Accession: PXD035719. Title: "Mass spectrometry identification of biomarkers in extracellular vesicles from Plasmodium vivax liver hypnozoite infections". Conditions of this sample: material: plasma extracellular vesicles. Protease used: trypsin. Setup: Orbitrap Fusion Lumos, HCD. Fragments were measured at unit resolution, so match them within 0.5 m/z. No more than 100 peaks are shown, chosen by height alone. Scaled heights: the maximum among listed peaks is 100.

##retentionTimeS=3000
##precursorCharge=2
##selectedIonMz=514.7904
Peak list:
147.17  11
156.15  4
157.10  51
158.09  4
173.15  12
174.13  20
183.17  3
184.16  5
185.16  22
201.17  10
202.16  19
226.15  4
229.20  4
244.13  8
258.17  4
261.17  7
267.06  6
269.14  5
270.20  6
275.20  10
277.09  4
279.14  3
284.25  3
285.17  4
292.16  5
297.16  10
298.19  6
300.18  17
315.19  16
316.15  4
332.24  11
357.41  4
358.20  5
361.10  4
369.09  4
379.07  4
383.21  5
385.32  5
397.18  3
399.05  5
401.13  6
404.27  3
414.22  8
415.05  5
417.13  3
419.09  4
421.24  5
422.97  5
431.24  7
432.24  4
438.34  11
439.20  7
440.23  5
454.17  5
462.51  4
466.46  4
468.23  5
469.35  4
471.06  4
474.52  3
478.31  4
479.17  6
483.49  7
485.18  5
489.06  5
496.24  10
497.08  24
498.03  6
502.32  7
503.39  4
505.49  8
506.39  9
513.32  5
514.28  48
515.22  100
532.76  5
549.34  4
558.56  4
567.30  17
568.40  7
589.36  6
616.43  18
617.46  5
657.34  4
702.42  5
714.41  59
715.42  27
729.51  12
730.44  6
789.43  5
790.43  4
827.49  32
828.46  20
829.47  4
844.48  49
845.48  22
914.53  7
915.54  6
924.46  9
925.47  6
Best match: ALDLNAVANK, probability 0.99
Modified residues: none | Formula: C44H77N13O15 | Calculated monoisotopic mass: 1027.5662 Da | Error: +0.0 ppm | Explained intensity: 32% | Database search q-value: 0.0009 | Measured neutral mass: 1027.566 Da | Cleavage: one end was not made by the enzyme | Order not shown by the fragments: A1-L2
Peak annotations: y1 at 147.17 | y2 at 261.17 | y3 at 332.24 | y4 at 431.24 | y5 at 502.32 | y6 at 616.43 | y7 at 729.51 | y8 at 844.48 | y8(2+) at 422.97 | b2 at 185.16 | b3 at 300.18 | y2-NH3 at 244.13 | y3-NH3 at 315.19 | y8-NH3 at 827.49 | a2 at 157.10 | a4 at 385.32 | y6 M+1 at 617.46 | y7 M+1 at 730.44 | y8-NH3 M+1 at 828.46 | y8 M+1 at 845.48